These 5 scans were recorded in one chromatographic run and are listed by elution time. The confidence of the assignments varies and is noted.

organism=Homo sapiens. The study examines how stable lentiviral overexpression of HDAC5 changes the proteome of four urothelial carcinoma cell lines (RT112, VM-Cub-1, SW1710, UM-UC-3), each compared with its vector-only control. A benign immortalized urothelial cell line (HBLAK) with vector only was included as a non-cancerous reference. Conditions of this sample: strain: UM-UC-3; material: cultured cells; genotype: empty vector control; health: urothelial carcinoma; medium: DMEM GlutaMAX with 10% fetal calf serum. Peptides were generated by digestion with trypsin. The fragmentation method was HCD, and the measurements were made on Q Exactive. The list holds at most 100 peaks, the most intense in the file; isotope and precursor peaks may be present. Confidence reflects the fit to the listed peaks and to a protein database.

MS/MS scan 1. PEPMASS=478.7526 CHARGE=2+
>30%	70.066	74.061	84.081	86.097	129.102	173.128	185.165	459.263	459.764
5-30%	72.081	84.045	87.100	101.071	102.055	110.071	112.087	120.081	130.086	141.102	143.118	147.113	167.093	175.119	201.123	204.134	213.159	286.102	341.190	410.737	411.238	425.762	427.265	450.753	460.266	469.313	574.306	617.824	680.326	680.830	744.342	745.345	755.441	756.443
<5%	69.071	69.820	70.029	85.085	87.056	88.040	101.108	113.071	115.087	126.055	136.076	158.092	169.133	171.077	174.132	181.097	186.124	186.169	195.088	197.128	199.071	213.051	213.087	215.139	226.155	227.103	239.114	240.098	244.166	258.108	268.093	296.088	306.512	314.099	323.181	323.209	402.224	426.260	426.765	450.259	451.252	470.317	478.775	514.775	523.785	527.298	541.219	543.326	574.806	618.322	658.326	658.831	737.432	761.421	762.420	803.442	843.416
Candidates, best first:
- IVGC(cam)SVH(cam)K, tentative, 50%
Peak labels: imm. V = 72.081, imm. K-NH3 = 84.081, imm. K-NH3 13C = 85.085, imm. L/I = 86.097, imm. L/I 13C = 87.100, imm. K = 101.108, imm. H = 110.071, y1-H2O+ = 129.102, y1-NH3+ = 130.086, y1+ = 147.113, a2+ = 185.165, a2+ 13C = 186.169, b2+ = 213.159, y2-H2O+ = 323.181, y2+ = 341.190, y4+ = 527.298, internal C(cam)SVH(cam) = 541.219, y6+ = 744.342, y6+ 13C = 745.345, y7+ = 843.416

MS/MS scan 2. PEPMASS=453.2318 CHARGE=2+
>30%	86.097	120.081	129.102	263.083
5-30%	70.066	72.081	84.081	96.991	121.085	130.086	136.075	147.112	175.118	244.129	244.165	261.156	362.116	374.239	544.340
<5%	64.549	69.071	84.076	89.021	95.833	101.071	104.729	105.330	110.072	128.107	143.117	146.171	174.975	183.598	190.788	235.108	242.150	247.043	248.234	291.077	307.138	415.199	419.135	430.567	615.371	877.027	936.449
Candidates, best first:
- C(pyrocam)FAGLLNK, leaning, 75%
Peak labels: imm. K-NH3 = 84.081, imm. L/I = 86.097, imm. F = 120.081, imm. F 13C = 121.085, y1-H2O+ = 129.102, y1-NH3+ = 130.086, y1+ = 147.112, internal AGL = 242.150, y2-NH3+ = 244.129, y4++ = 244.165, y2+ = 261.156, a2+ = 263.083, b2+ = 291.077, b3+ = 362.116, y3+ = 374.239, b4+ = 419.135, y5+ = 544.340, y6+ = 615.371

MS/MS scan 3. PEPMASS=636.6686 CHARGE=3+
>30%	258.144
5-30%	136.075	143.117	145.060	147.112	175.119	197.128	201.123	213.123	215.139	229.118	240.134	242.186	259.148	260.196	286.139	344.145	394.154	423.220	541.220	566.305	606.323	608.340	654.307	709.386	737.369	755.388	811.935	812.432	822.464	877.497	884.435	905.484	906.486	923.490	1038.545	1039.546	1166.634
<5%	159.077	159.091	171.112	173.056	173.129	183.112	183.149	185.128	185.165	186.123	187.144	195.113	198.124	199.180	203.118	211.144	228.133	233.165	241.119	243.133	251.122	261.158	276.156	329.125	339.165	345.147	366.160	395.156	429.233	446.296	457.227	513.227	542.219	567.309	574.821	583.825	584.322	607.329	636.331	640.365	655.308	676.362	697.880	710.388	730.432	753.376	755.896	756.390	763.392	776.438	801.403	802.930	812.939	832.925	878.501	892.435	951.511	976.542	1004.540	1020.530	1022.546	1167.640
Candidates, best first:
- (cam)-DLLDDLKSELTGKFEK, fairly confident, 85%
Theoretical neutral mass: 1906.9888 Da; Mass error: -2.5 ppm; Cleavages seen: 14 of 15; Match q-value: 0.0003; Protein: Annexin A5 (ANXA5, P08758); Species: Homo sapiens; Order not shown by the fragments: G12-K13
Peak labels: a1+ = 145.060, y1+ = 147.112, internal TG = 159.077, b1+ = 173.056, internal GK = 186.123, internal LT-CO = 187.144, internal LT-H2O = 197.128, internal LD-CO = 201.123, internal LT = 215.139, internal LD = 229.118, internal LK = 242.186, internal EL = 243.133, a2+ = 258.144, a2+ 13C = 259.148, y2+ = 276.156, b2+ = 286.139, internal LDD = 344.145, internal LDD 13C = 345.147, y3+ = 423.220, internal LLDD = 457.227, y10-H2O++ = 574.821, y10++ = 583.825, y10++ 13C = 584.322, y5+ = 608.340, y11++ = 640.365, y12++ = 697.880, y6+ = 709.386, y6+ 13C = 710.388, y13++ = 755.388, y13++ 13C = 755.896, y14-H2O++ = 802.930, y14++ = 811.935, y14++ 13C = 812.432, y14++ 13C2 = 812.939, y7+ = 822.464, y8+ = 951.511, y9-H2O+ = 1020.530, y9+ = 1038.545, y9+ 13C = 1039.546, y10+ = 1166.634, y10+ 13C = 1167.640

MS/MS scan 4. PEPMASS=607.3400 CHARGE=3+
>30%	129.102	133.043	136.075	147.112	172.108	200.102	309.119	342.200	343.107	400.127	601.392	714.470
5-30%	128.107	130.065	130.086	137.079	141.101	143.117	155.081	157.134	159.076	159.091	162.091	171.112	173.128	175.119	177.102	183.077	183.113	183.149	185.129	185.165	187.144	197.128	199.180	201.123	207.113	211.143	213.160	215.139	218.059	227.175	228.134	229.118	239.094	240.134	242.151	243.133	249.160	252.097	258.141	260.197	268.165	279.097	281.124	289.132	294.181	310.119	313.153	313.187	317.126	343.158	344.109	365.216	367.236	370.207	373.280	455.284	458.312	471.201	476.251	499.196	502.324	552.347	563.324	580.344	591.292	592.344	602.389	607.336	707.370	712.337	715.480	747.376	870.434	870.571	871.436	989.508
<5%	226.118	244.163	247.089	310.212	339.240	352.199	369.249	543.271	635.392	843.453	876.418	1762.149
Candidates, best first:
- (cam)-AALGPLVTGLYDVQAFK, leaning, 75%
Peak labels: y1-H2O+ = 129.102, y1-NH3+ = 130.086, imm. Y = 136.075, imm. Y 13C = 137.079, y1+ = 147.112, a2+ = 172.108, y3++ = 183.113, b2+ = 200.102, internal ALG = 242.151, internal LGP = 268.165, y2+ = 294.181, internal PLV = 310.212, b3+ = 313.187, internal DVQ = 343.158, b4-H2O+ = 352.199, y3+ = 365.216, b4+ = 370.207, y4-NH3+ = 476.251, a6+ = 552.347, b6+ = 580.344, y5+ = 592.344, prec+++ = 607.336, y6+ = 707.370, y7+ = 870.434, y7+ 13C = 871.436

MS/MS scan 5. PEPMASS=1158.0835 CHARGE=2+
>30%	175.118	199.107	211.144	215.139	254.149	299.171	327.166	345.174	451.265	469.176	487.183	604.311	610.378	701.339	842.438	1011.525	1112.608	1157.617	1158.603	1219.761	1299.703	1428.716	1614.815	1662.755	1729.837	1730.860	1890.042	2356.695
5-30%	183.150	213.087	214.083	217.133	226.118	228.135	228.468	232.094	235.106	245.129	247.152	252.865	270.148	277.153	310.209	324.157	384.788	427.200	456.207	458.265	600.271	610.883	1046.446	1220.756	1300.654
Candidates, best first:
- (cam)-SSLIQDWETSGLVYLDYIR, leaning, 70%
Peak labels: y1+ = 175.118, b2-H2O+ = 214.083, b2+ = 232.094, b3-H2O+ = 327.166, b3+ = 345.174, y3+ = 451.265, b4+ = 458.265, b6+ = 701.339, y6+ = 842.438, y11+ = 1299.703, y12+ = 1428.716, y13+ = 1614.815, y14+ = 1729.837